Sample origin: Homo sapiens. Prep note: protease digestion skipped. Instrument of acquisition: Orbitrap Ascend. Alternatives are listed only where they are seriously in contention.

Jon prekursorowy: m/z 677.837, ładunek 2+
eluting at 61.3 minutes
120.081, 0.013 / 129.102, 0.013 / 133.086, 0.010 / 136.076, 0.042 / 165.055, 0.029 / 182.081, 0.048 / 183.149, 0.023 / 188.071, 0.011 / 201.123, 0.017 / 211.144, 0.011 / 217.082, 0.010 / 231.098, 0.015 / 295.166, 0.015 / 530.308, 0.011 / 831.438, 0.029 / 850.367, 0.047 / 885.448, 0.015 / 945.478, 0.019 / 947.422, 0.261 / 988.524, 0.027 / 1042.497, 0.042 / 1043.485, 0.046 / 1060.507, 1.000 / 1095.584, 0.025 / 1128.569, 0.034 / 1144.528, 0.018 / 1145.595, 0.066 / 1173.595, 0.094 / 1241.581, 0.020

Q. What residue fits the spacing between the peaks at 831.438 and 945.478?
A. Gap of 114.040 observed, consistent with residue mass 114.043 for asparagine (N).

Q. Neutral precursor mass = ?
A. First m/z − 1.00728, then × 2: 1353.659 Da.

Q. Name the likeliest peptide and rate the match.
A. LPYRATENDIY [0.99]

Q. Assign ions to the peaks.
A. 182.081 [y_1] | 295.166 [y_2] | 1144.528 [y_9] | 1241.581 [y_10] | 211.144 [b_2] | 530.308 [b_4] | 831.438 [b_7] | 945.478 [b_8] | 1060.507 [b_9] | 1173.595 [b_10] | 1042.497 [b_9-H2O] | 1043.485 [b_9-NH3] | 183.149 [a_2] | 1145.595 [a_10] | 231.098 [internal TE] | 136.076 [immonium Y]